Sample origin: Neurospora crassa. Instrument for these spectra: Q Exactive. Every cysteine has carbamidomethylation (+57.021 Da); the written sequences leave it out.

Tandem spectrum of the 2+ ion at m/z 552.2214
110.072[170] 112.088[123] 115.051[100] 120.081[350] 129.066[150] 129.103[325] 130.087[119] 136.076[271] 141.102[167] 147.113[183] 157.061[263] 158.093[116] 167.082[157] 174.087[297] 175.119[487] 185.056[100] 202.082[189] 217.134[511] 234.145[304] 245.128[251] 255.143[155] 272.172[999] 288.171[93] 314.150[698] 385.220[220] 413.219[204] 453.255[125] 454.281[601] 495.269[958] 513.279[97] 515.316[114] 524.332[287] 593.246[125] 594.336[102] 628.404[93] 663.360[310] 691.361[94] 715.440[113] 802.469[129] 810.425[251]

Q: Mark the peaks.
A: 175.119 = y1, 272.172 = y2, 593.246 = y5, 245.128 = b2, 158.093 = y1-NH3, 255.143 = y2-NH3, 495.269 = y5-H3PO4, 594.336 = y6-H3PO4, 314.150 = b3-H3PO4, 413.219 = b4-H3PO4, 217.134 = a2, 112.088 = imm(R-NH3), 120.081 = imm(F)

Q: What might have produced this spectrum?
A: PFS(+79.97)VPGS(+79.97)PR - secure

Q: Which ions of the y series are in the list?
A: y1, y2 and y5.

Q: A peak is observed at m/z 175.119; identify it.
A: The peak at m/z 175.119 is the ion y1, which here means the last residue (R), charge 1+.

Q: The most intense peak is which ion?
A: The m/z 272.172 peak is y2, meaning the last 2 residues (PR), charge 1+.

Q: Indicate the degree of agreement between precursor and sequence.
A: m/z calculated: 552.2198. Resulting error: +3.0 ppm.